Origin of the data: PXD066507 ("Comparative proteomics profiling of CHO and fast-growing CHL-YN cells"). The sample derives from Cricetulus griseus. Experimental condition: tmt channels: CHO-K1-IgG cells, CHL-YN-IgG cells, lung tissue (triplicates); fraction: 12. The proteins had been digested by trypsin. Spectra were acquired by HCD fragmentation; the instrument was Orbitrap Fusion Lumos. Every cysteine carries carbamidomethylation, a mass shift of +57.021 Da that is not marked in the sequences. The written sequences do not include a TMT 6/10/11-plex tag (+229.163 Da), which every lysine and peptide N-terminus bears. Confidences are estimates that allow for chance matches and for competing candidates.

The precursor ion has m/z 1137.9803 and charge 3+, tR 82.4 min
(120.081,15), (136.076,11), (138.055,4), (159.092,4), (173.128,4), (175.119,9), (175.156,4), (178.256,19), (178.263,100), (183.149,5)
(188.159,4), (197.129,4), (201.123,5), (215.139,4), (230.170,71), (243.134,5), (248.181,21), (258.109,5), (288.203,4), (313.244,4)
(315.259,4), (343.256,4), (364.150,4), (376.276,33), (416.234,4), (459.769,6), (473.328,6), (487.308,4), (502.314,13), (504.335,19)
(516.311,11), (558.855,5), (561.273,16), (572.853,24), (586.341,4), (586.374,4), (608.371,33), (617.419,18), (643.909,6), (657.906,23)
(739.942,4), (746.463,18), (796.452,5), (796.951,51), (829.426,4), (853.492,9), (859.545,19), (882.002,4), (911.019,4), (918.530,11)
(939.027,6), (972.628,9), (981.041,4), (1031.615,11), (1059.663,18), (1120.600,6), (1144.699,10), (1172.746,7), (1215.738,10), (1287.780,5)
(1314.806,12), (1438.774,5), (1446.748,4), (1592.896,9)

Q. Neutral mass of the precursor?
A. 3410.919 Da, found by subtracting 1.00728 from the m/z and multiplying the difference by 3.

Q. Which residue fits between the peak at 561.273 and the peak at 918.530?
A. The match is lysine (K) with a TMT 6/10/11-plex tag: gap 357.257, residue mass 357.258.

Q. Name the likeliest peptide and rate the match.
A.
1) SEDKIIAVYDLGGGTFDISILEIQK	0.99

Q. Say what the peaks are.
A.
230.17,tag ion
796.95,b10++
608.37,b7++
376.28,y1
572.85,b6++
657.91,b8++
504.34,y2
859.55,y5
617.42,y3
746.46,y4
1059.66,y7
561.27,b3
120.08,imm F
1314.81,b8
918.53,b4
516.31,b5++
1031.62,b5
136.08,imm Y
1144.70,b6
1215.74,b7
1592.90,b10
853.49,b11++
972.63,y6
1172.75,y8
459.77,b4++
1120.60,b17++
939.03,b14++
1287.78,y9
243.13,internal LE
201.12,internal IS
364.15,internal TFD
882.00,b12++
586.37,internal DKI
487.31,y2-NH3
215.14,internal LE-CO
173.13,internal IS-CO
981.04,b15-NH3++

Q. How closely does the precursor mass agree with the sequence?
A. Against the calculated m/z of 1137.9792, the error is +1.0 ppm.